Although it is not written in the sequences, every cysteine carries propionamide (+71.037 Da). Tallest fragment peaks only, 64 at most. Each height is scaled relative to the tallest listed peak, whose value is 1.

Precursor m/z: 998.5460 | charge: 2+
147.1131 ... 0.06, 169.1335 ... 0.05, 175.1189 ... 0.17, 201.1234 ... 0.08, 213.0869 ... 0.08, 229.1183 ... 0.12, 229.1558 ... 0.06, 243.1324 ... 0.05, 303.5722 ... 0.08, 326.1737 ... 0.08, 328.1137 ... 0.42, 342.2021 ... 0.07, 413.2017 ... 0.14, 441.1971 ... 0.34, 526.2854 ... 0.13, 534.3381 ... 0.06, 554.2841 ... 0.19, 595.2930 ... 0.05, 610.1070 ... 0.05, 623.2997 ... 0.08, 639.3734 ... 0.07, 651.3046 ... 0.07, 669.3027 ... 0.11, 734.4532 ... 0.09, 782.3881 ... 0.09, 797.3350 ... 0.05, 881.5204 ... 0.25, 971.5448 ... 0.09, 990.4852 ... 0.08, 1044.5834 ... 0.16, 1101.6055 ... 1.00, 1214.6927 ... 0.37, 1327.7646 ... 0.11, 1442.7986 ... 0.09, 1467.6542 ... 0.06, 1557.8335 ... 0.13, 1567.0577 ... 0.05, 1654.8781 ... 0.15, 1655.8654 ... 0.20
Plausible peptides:
1) LDLPDDLIGYFSLFLVR (confidence 0.99)
Modified residues: none; Formula: C96H146N20O26; Mass error: +2.9 ppm; Explained intensity: 77%; Protein match: Sorting nexin-17 (SNX17, Q5EA77); Precursor neutral mass: 1995.077 Da; Stretches of unproven order: L1-D2, S12-L13, F14-V16
Marked peaks: 175.1189: y1 | 201.1234: a2 | 213.0869: PD internal | 229.1183: b2 | 328.1137: PDD internal | 342.2021: b3 | 441.1971: DLPD internal | 526.2854: a5 | 534.3381: y4 | 554.2841: b5 | 651.3046: b6-H2O | 669.3027: b6 | 734.4532: y6 | 782.3881: b7 | 881.5204: y7 | 1044.5834: y8 | 1101.6055: y9 | 1214.6927: y10 | 1327.7646: y11 | 1442.7986: y12 | 1557.8335: y13 | 1654.8781: y14

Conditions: The sample was taken from Bos taurus. Sample conditions: strain: German Holstein; material: kidney cortex and medulla; medium: total mixed ration, 15% crude protein. The protease used was trypsin. Recorded on Q Exactive HF.